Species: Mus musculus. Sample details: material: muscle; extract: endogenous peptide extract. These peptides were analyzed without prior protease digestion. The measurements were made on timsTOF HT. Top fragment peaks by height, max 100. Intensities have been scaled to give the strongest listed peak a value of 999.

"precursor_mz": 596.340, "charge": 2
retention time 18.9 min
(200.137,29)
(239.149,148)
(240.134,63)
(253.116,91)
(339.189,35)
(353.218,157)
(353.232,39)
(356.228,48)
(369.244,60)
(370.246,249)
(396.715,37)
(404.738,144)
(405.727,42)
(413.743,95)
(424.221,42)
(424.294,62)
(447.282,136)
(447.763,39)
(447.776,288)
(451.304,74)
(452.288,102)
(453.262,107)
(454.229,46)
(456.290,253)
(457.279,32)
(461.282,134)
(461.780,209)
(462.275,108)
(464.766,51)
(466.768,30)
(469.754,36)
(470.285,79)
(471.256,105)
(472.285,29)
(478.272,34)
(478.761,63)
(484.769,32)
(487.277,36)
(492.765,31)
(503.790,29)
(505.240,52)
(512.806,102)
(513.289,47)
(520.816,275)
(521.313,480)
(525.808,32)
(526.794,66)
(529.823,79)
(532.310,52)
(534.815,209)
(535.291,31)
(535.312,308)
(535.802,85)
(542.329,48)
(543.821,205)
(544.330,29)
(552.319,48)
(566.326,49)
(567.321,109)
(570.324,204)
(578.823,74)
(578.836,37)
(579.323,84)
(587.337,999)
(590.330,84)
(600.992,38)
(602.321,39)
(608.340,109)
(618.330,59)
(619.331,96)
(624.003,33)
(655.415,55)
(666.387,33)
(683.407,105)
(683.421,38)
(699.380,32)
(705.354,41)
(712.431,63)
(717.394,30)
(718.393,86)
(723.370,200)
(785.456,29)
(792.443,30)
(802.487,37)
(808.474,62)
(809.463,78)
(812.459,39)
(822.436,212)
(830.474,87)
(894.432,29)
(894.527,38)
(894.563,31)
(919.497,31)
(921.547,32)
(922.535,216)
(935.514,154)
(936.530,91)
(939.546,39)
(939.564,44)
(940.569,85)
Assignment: QKLVDKNIFS
Est. probability: 99%
Runners-up: none
Formula: C54H90N14O16 | Theoretical neutral mass: 1190.6659 Da | Intensity explained: 51% | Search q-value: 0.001 | Stretches of unproven order: none
Assignments: 239.149: b2-H2O | 240.134: b2-NH3 | 253.116: y2 | 353.218: b3-NH3 | 356.228: internal-KNI | 370.246: b3 | 404.738: b7-H2O++ | 413.743: b7++ | 451.304: b4-H2O | 452.288: b4-NH3 | 461.282: b8-H2O++ | 461.780: b8-NH3++ | 470.285: b8++ | 471.256: internal-DKNI | 532.310: y9++ | 534.815: b9-H2O++ | 535.312: b9-NH3++ | 543.821: b9++ | 566.326: b5-H2O | 567.321: b5-NH3 | 587.337: prec-H2O++ | 590.330: y5-H2O | 608.340: y5 | 705.354: y6-H2O | 712.431: b6 | 723.370: y6 | 808.474: b7-H2O | 809.463: b7-NH3 | 822.436: y7 | 921.547: b8-H2O | 922.535: b8-NH3 | 935.514: y8 | 939.564: b8